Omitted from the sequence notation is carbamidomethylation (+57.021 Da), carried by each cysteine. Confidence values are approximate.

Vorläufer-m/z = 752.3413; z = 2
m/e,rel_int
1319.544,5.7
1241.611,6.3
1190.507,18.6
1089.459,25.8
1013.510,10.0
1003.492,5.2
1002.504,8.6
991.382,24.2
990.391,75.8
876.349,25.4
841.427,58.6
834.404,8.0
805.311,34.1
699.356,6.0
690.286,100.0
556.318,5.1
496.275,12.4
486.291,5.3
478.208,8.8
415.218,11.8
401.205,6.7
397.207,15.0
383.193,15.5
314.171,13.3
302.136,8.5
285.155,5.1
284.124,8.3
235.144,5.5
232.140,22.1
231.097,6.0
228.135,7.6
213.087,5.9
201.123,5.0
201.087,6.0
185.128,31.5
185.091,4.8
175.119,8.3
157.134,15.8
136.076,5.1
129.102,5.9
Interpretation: IAETVNADPDMDGR
Match confidence: firm, 99%
Modifications: none
Theoretical neutral mass: 1502.6671 Da
Precursor error: +0.6 ppm
Explained intensity: 73%
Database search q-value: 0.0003
Peaks accounted for:
mz,ion
175.119,y1
232.140,y2
478.208,y4
690.286,y6
805.311,y7
876.349,y8
990.391,y9
1089.459,y10
1190.507,y11
1319.544,y12
185.128,b2
314.171,b3
415.218,b4
397.207,b4-H2O
496.275,b5-H2O
157.134,a2
185.091,internal DP-CO
201.087,internal AE
201.123,internal TV
213.087,internal DP
231.097,internal ET
284.124,internal ADP
285.155,internal VNA
302.136,internal AET
401.205,internal AETV

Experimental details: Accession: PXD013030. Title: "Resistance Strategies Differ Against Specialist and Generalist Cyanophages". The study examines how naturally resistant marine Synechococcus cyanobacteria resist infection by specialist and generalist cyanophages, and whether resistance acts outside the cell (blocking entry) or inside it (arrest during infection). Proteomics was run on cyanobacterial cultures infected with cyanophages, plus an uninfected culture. Conditions of this sample: organism: Synechococcus; treatment: cyanophage infection. enzyme=trypsin. Spectra from Q Exactive, fragmentation method HCD.